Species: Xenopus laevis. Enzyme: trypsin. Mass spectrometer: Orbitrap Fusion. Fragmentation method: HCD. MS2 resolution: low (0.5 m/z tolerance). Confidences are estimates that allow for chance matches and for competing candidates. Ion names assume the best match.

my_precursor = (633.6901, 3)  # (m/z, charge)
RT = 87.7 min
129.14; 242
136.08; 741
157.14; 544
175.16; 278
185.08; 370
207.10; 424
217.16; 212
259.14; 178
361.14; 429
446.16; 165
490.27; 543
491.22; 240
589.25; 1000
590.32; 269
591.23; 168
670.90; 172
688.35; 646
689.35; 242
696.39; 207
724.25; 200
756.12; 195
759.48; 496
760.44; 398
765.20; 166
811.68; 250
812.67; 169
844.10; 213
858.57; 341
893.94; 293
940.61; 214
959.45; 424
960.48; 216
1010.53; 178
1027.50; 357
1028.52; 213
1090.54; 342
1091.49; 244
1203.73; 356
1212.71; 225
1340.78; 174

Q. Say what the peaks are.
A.
  157.14 a2
  175.16 y1
  185.08 b2
  361.14 y3
  490.27 y4
  491.22 y4 iso1
  589.25 y5
  590.32 y5 iso1
  670.90 y12(2+)
  688.35 y6
  689.35 y6 iso1
  696.39 b6
  759.48 y7
  893.94 y16(2+)
  940.61 b8
  959.45 y9
  960.48 y9 iso1
  1027.50 b9
  1028.52 b9 iso1
  1090.54 y10
  1091.49 y10 iso1
  1203.73 y11
  1340.78 y12

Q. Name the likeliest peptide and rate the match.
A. IAFVQHLMSLAVVESVR
Reliability: firm, 99%

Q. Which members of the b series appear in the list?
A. b2, b6, b8 and b9.

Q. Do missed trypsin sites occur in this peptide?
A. None present.